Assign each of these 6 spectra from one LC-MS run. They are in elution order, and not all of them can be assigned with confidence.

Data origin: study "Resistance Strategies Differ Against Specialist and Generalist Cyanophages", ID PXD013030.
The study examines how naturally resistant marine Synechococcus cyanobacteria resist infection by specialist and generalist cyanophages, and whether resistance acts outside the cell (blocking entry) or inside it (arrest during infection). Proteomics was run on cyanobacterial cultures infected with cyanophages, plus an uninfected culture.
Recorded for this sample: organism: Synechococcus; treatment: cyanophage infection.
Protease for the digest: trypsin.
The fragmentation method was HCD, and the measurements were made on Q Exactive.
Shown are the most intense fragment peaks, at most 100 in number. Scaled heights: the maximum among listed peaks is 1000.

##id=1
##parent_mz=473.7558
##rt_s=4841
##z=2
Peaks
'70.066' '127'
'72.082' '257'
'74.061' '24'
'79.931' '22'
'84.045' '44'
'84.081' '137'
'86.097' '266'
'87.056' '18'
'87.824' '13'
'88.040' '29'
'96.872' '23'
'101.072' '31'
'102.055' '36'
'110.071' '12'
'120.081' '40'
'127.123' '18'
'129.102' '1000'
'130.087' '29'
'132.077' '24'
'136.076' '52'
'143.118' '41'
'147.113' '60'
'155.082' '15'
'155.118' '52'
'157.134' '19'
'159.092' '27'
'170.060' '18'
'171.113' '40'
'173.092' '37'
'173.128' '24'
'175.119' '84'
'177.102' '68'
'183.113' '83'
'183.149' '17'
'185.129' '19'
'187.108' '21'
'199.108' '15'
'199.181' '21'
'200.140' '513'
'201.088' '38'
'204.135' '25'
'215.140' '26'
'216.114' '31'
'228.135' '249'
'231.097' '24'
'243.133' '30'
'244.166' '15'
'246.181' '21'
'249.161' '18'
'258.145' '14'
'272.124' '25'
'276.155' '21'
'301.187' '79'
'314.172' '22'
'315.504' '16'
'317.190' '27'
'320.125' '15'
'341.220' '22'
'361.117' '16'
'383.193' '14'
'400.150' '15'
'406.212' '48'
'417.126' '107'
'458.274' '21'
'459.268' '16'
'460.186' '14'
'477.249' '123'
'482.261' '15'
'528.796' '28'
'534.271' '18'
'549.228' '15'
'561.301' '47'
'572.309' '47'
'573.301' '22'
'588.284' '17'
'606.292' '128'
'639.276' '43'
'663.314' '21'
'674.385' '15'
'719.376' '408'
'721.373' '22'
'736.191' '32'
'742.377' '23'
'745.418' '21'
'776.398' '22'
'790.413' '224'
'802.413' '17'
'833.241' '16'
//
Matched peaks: no assignments
Interpretation: no confident match

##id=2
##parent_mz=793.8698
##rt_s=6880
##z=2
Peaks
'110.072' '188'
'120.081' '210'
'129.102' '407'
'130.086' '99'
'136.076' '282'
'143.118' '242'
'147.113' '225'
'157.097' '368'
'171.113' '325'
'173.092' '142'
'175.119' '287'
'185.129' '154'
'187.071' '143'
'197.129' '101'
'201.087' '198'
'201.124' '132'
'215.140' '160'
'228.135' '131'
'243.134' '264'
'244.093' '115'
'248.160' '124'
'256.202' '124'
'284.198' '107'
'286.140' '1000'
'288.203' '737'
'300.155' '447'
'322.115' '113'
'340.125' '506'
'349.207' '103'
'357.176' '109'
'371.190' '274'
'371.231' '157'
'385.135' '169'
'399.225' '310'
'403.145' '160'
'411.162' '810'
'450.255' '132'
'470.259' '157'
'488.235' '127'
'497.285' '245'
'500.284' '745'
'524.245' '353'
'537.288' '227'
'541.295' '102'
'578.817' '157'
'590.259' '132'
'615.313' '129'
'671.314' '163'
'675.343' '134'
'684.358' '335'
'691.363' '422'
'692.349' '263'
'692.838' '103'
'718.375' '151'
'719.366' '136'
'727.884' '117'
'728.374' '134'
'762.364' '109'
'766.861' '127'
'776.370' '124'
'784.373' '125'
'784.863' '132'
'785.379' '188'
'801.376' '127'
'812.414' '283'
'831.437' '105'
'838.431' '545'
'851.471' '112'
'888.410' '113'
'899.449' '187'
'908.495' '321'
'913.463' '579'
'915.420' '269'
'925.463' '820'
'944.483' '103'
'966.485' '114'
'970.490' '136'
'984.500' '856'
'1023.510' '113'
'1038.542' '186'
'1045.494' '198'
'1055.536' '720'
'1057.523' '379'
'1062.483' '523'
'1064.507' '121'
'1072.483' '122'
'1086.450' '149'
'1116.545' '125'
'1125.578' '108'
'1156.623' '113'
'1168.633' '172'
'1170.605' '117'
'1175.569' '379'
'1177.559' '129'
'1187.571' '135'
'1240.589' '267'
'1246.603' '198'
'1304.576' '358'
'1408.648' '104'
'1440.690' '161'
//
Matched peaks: 110.072: H immonium | 120.081: F immonium | 175.119: y1 | 288.203: y2 | 322.115: b3-18 | 340.125: b3 | 411.162: b4 | 500.284: y4 | 524.245: b5 | 615.313: y5 | 671.314: b6 | 801.376: y7 | 915.420: y8 | 1062.483: y9 | 1086.450: b10 | 1175.569: y10 | 1246.603: y11
Interpretation: SDHAIFNADDPDLR via the M+1 peak (99%)
Explained intensity: 24%; Bonds covered: 9 of 13

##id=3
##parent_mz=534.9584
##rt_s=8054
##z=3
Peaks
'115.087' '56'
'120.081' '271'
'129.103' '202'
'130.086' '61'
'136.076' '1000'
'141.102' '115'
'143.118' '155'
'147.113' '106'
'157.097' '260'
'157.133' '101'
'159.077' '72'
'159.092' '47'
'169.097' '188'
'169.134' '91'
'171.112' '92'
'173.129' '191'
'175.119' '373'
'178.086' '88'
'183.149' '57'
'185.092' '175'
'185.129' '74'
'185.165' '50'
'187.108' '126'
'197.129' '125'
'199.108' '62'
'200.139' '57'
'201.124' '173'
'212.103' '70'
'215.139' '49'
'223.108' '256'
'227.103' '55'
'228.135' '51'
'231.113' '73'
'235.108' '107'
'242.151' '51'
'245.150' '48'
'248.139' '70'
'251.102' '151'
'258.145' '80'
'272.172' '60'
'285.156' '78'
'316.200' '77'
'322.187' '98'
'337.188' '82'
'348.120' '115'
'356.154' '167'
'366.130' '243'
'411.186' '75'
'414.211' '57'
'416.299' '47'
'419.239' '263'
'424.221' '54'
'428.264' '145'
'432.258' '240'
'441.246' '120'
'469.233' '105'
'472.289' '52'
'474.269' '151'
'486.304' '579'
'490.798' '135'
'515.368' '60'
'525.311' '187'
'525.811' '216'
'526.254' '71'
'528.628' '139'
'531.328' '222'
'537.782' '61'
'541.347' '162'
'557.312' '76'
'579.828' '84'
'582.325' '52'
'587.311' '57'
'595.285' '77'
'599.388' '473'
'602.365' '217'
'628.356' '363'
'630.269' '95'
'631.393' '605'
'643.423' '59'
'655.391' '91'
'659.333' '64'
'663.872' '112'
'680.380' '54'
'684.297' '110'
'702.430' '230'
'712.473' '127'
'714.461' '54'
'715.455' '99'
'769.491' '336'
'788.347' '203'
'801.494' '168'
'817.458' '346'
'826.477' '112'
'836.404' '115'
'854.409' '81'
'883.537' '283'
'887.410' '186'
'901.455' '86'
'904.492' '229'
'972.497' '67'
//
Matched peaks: 120.081: F immonium | 129.103: y1-18 | 130.086: y1-17 | 147.113: y1 | 200.139: y3-17^2 | 248.139: a2 | 416.299: y3 | 419.239: y11^3 | 515.368: y4 | 528.628: prec-18^3 | 579.828: y10^2 | 628.356: y11^2 | 643.423: y5 | 663.872: y12^2 | 684.297: b6-18 | 714.461: y6 | 801.494: y7 | 883.537: y8-17
Interpretation: QFAPEEVSAQVLRK via the M+1 peak (75%) or Q[+0.9840]FAPEEVSAQVLRK (10%)

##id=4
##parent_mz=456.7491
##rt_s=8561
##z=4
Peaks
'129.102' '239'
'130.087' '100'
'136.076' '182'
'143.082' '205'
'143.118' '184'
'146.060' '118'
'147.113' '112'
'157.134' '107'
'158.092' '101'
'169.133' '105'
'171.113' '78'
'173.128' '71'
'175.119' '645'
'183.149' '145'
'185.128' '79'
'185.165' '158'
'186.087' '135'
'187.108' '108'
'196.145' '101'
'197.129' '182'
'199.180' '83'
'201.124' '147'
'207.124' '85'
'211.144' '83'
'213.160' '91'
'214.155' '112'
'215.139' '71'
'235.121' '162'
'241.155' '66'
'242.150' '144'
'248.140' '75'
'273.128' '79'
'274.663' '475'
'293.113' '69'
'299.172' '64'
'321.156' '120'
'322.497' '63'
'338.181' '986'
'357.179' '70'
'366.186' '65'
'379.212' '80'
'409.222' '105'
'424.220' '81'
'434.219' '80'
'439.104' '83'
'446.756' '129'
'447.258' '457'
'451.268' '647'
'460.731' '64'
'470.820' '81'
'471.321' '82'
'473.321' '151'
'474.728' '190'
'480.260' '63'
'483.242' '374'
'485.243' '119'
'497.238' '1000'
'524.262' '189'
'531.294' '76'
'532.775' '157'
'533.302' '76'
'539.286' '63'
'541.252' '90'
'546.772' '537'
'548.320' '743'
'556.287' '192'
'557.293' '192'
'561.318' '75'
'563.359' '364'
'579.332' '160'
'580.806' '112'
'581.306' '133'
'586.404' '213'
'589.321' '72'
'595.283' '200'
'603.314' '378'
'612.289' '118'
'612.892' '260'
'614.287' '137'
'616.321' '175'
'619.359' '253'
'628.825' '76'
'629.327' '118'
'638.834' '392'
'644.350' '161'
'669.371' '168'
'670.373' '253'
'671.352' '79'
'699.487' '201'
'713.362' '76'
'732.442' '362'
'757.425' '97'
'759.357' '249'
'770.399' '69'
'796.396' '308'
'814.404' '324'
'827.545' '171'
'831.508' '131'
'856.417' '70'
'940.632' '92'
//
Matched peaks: 136.076: Y immonium | 157.134: internal-IA-28 | 158.092: y1-17 | 175.119: y1 | 183.149: internal-PL-28 | 185.128: internal-IA | 185.165: internal-VI-28 | 207.124: internal-PH-28 | 211.144: internal-PL | 213.160: internal-VI | 235.121: internal-PH | 248.140: a2 | 274.663: y4^2 | 321.156: y2-17 | 338.181: y2 | 451.268: y3 | 497.238: b8^2 | 531.294: y4-17 | 541.252: b4 | 546.772: b9^2 | 548.320: y4 | 603.314: b10^2 | 612.289: b5 | 619.359: y5 | 638.834: b11^2 | 732.442: y6 | 759.357: b6 | 831.508: y7 | 856.417: b7
Interpretation: [+57.0215]-AFHQAFPHVIAPLYR (55%) or AFH[+57.0215]QAFPHVIAPLYR (15%) or something else (30%)

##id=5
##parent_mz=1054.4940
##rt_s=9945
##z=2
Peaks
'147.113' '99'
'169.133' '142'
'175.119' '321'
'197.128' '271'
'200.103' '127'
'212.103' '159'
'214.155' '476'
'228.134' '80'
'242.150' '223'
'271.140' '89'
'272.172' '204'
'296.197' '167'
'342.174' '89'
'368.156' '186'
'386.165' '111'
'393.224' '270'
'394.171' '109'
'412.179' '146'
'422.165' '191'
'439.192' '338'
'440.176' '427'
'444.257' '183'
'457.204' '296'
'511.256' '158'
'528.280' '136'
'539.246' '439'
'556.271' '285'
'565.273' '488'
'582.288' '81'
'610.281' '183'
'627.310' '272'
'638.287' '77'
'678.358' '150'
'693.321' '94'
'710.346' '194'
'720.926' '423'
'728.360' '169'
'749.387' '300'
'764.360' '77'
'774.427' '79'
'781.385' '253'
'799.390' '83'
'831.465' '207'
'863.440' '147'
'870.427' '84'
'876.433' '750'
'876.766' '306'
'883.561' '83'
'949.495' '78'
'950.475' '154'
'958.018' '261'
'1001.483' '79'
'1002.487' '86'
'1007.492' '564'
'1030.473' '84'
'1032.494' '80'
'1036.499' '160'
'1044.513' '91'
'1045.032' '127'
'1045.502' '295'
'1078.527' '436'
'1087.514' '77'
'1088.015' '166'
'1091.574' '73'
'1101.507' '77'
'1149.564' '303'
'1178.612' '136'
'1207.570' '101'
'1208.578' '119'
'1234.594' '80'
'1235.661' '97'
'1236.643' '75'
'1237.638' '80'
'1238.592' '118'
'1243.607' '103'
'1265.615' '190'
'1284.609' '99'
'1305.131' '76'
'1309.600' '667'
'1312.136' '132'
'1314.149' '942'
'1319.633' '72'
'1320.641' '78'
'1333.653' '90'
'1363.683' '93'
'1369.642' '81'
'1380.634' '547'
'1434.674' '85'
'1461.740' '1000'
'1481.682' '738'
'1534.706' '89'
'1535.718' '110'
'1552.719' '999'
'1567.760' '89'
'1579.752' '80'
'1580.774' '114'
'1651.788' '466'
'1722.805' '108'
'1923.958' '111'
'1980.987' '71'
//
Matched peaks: 175.119: y1 | 200.103: internal-AAG | 212.103: b2 | 242.150: internal-AVA | 271.140: a3 | 368.156: b4-18 | 386.165: b4 | 393.224: y3 | 439.192: b5-18 | 457.204: b5 | 528.280: a6 | 556.271: b6 | 565.273: y5 | 627.310: b7 | 678.358: y6 | 710.346: b8-18 | 728.360: b8 | 749.387: y7 | 781.385: b9-18 | 799.390: b9 | 863.440: y8 | 950.475: y9 | 1007.492: y10 | 1030.473: b11 | 1045.502: prec-18^2 | 1078.527: y11 | 1101.507: b12 | 1149.564: y12 | 1309.600: y13 | 1380.634: y14 | 1481.682: y15 | 1534.706: y16-18 | 1535.718: y16-18 M+1 | 1552.719: y16 | 1651.788: y17
Interpretation: [+57.0215]-GPSSAVATAC[+57.0215]AAGSNAIGDAFR (30%) or something else (70%)

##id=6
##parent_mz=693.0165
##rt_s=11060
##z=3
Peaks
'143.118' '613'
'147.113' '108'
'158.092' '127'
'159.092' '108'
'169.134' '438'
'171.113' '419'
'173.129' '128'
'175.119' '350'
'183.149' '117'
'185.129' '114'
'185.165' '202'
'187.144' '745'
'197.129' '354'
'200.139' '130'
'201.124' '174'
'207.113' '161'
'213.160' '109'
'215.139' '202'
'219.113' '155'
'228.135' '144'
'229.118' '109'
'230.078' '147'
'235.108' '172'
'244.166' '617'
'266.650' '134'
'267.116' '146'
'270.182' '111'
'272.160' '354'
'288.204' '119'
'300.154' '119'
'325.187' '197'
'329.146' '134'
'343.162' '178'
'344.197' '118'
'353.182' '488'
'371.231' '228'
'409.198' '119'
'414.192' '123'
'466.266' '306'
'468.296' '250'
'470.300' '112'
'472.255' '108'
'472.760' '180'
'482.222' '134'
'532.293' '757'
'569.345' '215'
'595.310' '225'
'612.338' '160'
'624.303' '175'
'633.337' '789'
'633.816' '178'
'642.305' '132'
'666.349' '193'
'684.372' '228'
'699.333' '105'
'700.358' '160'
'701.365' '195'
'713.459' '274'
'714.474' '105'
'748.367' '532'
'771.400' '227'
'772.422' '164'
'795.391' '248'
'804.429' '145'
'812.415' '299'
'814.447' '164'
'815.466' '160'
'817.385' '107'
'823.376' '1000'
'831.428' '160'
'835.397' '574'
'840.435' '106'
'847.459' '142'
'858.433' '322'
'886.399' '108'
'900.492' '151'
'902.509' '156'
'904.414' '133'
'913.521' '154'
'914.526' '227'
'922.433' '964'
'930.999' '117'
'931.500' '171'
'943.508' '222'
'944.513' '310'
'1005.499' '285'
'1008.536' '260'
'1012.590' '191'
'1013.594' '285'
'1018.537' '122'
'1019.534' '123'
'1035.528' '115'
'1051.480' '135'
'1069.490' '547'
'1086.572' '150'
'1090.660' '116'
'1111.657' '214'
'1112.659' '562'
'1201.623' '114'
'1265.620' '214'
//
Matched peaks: 143.118: a2 | 158.092: y1-17 | 171.113: b2 | 175.119: y1 | 266.650: y4^2 | 270.182: b3 | 288.204: y2 | 329.146: internal-VN[+0.9840]N | 343.162: internal-N[+0.9840]NL | 344.197: internal-PVF | 409.198: y7-18^2 | 468.296: y4-64 | 482.222: b5-17 | 532.293: y4 | 569.345: y5-64 | 595.310: b6-17 | 612.338: b6 | 624.303: y11-18^2 | 633.337: y5 | 666.349: b7-17 | 684.372: y6-64 | 748.367: y6 | 771.400: y7-64 | 795.391: b8-17 | 812.415: b8 | 817.385: y7-18 | 835.397: y7 | 858.433: y8-64 | 922.433: y8 | 1005.499: y9-64 | 1008.536: b10 | 1051.480: y9-18 | 1069.490: y9 | 1201.623: y11-64 | 1265.620: y11
Interpretation: GIVN[+0.9840]NLAEPVFSSDTPM[+15.9949]IR (75%) or GIVNN[+0.9840]LAEPVFSSDTPM[+15.9949]IR (15%)